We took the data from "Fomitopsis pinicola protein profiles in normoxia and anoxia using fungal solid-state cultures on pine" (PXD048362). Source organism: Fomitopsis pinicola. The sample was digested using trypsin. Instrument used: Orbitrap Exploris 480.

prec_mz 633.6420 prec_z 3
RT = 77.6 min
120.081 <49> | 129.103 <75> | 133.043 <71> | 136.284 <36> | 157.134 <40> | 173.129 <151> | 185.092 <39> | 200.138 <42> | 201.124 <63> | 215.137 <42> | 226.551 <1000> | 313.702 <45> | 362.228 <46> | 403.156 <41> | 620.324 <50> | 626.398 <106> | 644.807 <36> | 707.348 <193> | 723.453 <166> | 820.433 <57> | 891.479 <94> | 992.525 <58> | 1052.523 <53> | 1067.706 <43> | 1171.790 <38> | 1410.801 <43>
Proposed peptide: SLC(+57.02)MLSNTTAISTAWSR, fairly high, 90%
Modifications: carbamidomethylation on C3; Chemical formula: C79H131N23O27S2; Theoretical neutral mass: 1897.9026 Da; Error: +0.8 ppm; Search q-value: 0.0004; Order not fixed by the main ion series: S1-L2, C3-T8, T13-R17
Fragment assignments: y5 at 620.324, y6 at 707.348, y7 at 820.433, y8 at 891.479, y9 at 992.525, b2 at 201.124, a2 at 173.129, imm(C(cam)) at 133.043